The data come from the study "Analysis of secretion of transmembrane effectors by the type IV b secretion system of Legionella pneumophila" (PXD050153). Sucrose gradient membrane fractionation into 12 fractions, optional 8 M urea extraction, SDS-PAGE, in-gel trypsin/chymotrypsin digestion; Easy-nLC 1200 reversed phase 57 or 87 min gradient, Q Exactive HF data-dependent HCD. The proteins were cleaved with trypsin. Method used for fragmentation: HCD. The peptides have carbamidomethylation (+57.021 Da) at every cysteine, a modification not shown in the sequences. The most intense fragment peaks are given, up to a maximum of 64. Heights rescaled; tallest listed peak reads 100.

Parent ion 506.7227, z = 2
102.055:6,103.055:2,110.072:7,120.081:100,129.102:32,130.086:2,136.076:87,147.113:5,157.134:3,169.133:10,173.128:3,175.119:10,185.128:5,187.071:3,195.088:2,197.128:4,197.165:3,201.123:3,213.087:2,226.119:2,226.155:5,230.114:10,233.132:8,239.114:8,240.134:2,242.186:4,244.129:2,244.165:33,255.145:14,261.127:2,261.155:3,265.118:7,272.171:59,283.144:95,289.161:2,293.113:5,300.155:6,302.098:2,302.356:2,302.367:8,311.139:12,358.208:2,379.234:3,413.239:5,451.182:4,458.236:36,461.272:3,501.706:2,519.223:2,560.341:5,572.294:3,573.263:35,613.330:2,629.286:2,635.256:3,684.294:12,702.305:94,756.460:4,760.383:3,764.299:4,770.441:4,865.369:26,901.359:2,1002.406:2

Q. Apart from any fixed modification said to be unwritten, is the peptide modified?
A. No.

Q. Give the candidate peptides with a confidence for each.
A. FYEDGEPR
Conf.: 99%

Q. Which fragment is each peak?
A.
m/z 120.081: Imm-F
m/z 283.144: a2
m/z 702.305: y6
m/z 136.076: Imm-Y
m/z 272.171: y2
m/z 458.236: y4
m/z 573.263: y5
m/z 865.369: y7
m/z 255.145: y2-NH3
m/z 311.139: b2
m/z 684.294: y6-H2O
m/z 175.119: y1
m/z 265.118: internal-YE-CO
m/z 102.055: Imm-E
m/z 293.113: internal-YE
m/z 187.071: internal-GE
m/z 302.098: internal-EDG

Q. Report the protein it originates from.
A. Acyl-coenzyme A dehydrogenase (yafH, A0A378K5Q8), residues 631 to 638; number of other genes with the same peptide: 5.

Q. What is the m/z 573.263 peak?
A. The annotation at m/z 573.263 is y5, which stands for the last 5 residues (DGEPR), charge 1+.